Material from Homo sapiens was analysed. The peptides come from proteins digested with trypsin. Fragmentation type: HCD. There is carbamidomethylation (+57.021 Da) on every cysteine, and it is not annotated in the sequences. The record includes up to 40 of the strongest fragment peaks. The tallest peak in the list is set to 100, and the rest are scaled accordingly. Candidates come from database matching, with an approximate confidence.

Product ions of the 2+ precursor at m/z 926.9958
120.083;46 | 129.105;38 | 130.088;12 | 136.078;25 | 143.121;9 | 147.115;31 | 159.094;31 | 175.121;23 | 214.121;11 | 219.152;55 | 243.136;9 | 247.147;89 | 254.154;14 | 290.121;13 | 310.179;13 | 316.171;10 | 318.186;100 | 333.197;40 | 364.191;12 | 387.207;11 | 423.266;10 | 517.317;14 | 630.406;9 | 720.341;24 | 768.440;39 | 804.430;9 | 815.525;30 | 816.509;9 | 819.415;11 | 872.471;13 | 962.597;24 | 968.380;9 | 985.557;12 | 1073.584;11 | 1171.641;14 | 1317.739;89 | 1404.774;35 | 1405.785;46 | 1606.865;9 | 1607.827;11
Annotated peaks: [(147.115, "y(1) +K"), (333.197, "y(2) +W"), (517.317, "y(4) +AL"), (630.406, "y(5) +L"), (815.525, "y(7) +GK"), (962.597, "y(8) +F"), (1317.739, "y(11) +PEE"), (1404.774, "y(12) +S"), (1606.865, "y(14) +AM"), (247.147, "b(2) +VF"), (318.186, "b(3) +A"), (129.105, "y(1)-H2O"), (130.088, "y(1)-NH3"), (316.171, "y(2)-NH3"), (219.152, "a(2)"), (290.121, "int. AMS"), (120.083, "F immonium"), (159.094, "W immonium"), (1405.785, "y(12) iso1")]
Best hit: VFAMSPEEFGKLALWK 0.99
Mods: none
Theoretical neutral mass: 1851.9593 Da
Precursor mass error: +9.6 ppm
Share of listed intensity explained: 71%
Source protein: Dematin (DMTN, Q08495)
Position in protein: 379-394
Protein's organism: Homo sapiens
Neutral mass: 1851.977 Da
Order not shown by the fragments: V1-F2, P6-E8, G10-K11, A13-L14